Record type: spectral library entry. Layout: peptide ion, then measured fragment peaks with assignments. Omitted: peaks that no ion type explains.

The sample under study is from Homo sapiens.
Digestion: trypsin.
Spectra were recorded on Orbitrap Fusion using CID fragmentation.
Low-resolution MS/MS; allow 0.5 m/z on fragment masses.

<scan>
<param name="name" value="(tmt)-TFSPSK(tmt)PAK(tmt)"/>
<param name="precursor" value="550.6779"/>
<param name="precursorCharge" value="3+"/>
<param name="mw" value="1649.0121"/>
<x>331.2 376.3 450.3 451.4 478.3 543.5 544.5 565.4 586.7 602.5 660.4</x>
<RelativeIntensity>0.13 0.17 0.05 0.08 0.10 0.30 1.00 0.14 0.11 0.06 0.18</RelativeIntensity>
<assignment>"b1" "y1" "a2" "y4(2+)" "b2" "y6(2+)" "y3" "b3" "y7(2+)" "b7(2+)" "y8(2+)"</assignment>
</scan>
Probability: 99%

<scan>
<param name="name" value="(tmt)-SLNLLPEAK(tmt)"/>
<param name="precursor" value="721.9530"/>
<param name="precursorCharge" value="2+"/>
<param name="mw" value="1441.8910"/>
<x>376.2 430.2 447.3 544.2 657.4 673.4 674.5 713.2 752.5 770.5 771.6 786.5 1050.6</x>
<RelativeIntensity>0.39 0.14 0.24 0.33 0.23 0.80 0.24 1.00 0.25 0.76 0.23 0.25 0.17</RelativeIntensity>
<assignment>"y1" "b2" "y2" "b3" "b4" "y4" "y4 M+1" "parent-H2O(2+)" "b5-H2O" "b5" "b5 M+1" "y5" "b8-NH3"</assignment>
</scan>
Probability: 98%

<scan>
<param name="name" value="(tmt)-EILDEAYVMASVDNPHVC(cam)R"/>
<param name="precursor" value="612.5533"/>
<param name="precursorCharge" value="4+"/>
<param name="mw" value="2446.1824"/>
<x>286.1 391.7 444.4 449.2 498.7 542.4 554.3 577.9 582.0 643.5 647.6 683.1 693.1 726.3 767.1 774.3 829.5 900.4 1063.7</x>
<RelativeIntensity>0.08 0.12 0.11 0.14 0.18 0.22 0.08 0.53 1.00 0.90 0.22 0.29 0.41 0.08 0.11 0.13 0.07 0.32 0.11</RelativeIntensity>
<assignment>"y4(2+)" "y6(2+)" "a2" "y7(2+)" "y8(2+)" "y9(2+)" "y4-NH3" "y10(2+)" "b8(2+)" "y11(2+)" "b9(2+)" "b10(2+)" "y12(2+)" "b11(2+)" "b12-H2O(2+)" "y13(2+)" "b5" "b6" "b7"</assignment>
</scan>
Probability: 99%